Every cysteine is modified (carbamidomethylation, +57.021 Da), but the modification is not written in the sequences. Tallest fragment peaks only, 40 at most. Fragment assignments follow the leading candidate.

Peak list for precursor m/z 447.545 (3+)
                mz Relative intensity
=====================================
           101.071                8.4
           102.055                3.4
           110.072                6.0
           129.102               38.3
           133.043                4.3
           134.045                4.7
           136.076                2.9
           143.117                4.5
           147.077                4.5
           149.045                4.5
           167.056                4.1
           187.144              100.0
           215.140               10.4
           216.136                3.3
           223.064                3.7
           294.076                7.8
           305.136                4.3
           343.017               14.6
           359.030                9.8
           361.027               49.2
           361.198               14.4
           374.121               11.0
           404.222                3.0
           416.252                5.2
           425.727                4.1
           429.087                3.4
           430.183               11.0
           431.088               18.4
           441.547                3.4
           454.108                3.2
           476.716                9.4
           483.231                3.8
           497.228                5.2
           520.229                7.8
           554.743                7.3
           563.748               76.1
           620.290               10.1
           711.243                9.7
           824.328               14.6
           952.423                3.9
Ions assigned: 134.05 [y1+], 294.08 [y2+], 454.11 [y3+], 711.24 [y5+], 824.33 [y6+], 952.42 [y7+], 476.72 [y7++], 520.23 [y8++], 563.75 [y9++], 620.29 [y10++], 215.14 [b2+], 554.74 [y9-H2O++], 187.14 [a2+], 216.14 [internal SK], 416.25 [internal ISSK], 102.06 [imm(E)], 133.04 [imm(C(cam))]
Possible identities:
1. TISSKLKECCD - firm
Mods: only the fixed ones
Backbone bonds with an ion: 9 of 10
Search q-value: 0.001
Observed mass: 1339.613 Da

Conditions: The sample originates from Homo sapiens. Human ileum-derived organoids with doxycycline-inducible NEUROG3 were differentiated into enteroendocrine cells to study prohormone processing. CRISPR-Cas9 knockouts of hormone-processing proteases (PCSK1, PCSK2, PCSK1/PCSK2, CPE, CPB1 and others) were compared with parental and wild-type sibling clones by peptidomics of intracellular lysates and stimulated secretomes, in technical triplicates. Experimental condition: genotype: wild type. The spectra come from peptides that were not subjected to protease digestion. These spectra were measured on Orbitrap Exploris 480.